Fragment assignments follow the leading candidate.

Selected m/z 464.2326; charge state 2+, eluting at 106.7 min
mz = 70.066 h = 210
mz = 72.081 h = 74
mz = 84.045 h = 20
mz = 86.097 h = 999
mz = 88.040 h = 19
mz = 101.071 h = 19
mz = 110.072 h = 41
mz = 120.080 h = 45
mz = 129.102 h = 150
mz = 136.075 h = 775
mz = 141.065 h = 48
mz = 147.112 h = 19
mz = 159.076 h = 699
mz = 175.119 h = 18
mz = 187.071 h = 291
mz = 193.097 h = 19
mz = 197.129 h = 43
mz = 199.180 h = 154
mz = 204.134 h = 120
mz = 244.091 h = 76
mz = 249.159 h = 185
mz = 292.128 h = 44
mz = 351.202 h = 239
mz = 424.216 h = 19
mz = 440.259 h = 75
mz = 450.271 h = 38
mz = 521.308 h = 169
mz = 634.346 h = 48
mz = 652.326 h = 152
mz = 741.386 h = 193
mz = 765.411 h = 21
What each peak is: 136.075 = Y immonium; 159.076 = a2; 187.071 = b2; 351.202 = y3; 741.386 = y7; 521.308 = y5; 129.102 = y1-18; 204.134 = y2; 244.091 = b3; 72.081 = V immonium; 120.080 = F immonium; 292.128 = internal AGY; 450.271 = y4; 147.112 = y1; 88.040 = a1
Assignment: DAGYAVFGK - 99%
Modified residues: none
Elemental formula: C43H62N10O13
Calculated monoisotopic mass: 926.4498 Da
Cleavages seen: 7 of 8
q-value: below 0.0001
Protein match: Peptidyl-prolyl cis-trans isomerase (ppiA, Q88EC5)
Position in protein: 138-146
Organism: Pseudomonas putida
Stretches of unproven order: D1-A2

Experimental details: Biological source: Pseudomonas putida KT2440. Recorded for this sample: strain: PaW85 (KT2440 isogenic); material: whole cells; genotype: truA deletion; medium: M9 glucose + casamino acids; time: mid-log phase. Peptides were produced with trypsin as the protease. Analysis was carried out on LTQ Orbitrap XL.